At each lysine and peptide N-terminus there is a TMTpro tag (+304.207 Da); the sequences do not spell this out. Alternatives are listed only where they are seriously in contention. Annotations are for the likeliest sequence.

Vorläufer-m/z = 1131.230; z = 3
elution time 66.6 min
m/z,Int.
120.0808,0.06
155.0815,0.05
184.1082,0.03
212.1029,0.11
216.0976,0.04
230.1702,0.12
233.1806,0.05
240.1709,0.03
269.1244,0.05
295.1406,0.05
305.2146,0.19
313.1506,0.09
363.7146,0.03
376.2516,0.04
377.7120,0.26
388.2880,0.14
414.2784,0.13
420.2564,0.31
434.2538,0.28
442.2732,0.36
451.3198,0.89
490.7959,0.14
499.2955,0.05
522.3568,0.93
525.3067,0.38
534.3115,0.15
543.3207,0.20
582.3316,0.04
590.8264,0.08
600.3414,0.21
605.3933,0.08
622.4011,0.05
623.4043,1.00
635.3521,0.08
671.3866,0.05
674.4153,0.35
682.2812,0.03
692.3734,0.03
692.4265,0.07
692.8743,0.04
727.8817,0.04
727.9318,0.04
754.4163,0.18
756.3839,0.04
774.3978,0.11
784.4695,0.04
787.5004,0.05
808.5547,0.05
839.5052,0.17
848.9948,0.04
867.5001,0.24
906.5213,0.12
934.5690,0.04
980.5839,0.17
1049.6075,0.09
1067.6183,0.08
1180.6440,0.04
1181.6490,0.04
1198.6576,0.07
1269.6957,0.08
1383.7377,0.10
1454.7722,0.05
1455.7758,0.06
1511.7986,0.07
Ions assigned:
- 1067.6183: y7
- 534.3115: y7++
- 1383.7377: y11
- 692.3734: y11++
- 1454.7722: y12 +A
- 727.8817: y12++
- 1511.7986: y13 +G
- 434.2538: b1 +E
- 1049.6075: y7-H2O
- 525.3067: y7-H2O++
- 305.2146: intact tag
- 692.8743: y11++ iso1
- 1455.7758: y12 iso1
Best hit: EEDPGHALEETPPSSGAAGSTTSTGKNR
How sure: uncertain
Next best: none in contention
Measured neutral mass: 3390.668 Da

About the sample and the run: The sample analysed here came from Homo sapiens. The sample: strain: LNCaP; material: nuclear lysate. Digestion: trypsin. Mass spectrometer: Orbitrap Exploris 480. Fragmentation method: HCD.